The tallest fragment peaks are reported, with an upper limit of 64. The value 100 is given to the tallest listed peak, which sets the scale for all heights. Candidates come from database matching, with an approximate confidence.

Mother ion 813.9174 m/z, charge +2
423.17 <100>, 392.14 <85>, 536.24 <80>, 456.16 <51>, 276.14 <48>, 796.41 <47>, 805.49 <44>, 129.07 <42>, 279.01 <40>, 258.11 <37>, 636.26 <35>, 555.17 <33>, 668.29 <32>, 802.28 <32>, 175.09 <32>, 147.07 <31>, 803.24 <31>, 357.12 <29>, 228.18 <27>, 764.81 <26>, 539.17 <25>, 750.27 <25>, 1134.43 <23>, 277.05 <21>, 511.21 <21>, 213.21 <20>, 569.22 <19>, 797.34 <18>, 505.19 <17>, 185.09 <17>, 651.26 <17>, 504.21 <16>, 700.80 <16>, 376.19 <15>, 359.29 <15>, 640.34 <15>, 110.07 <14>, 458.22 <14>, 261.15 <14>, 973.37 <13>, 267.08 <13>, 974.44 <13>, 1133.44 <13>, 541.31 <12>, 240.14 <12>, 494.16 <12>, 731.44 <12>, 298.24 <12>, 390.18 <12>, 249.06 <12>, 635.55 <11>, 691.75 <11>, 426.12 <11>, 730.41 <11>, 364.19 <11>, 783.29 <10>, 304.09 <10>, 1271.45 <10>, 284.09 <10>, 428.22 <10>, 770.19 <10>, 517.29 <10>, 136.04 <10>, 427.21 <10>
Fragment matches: y1 at 175.09 | y2 at 304.09 | y4 at 504.21 | y6 at 730.41 | y7++ at 423.17 | y8 at 973.37 | y9 at 1133.44 | b2 at 228.18 | b3 at 357.12 | b4 at 494.16 | b5-H2O or y10++ at 636.26 | imm H at 110.07
Sequence: VKEHC(+57.02)QDLISLER
Match confidence: high, 99%
Molecular formula: C68H115N21O23S
Calculated mass: 1625.8195 Da
Precursor error: +0.4 ppm
Matched intensity: 21%
Protein match: Uncharacterized protein (SPN3US_0024, G5DEB7)
Organism: Salmonella phage
Measured neutral mass: 1625.820 Da
Order not fixed by the main ion series: V1-K2, S10-L11

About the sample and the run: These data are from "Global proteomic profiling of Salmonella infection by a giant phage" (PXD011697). Source organism: Salmonella phage SPN3US. The sample: material: cells; medium: M9CA medium with glucose. The peptides result from digestion with trypsin. MS used: Orbitrap Fusion Lumos. Expect fragment mass errors of up to 0.5 m/z.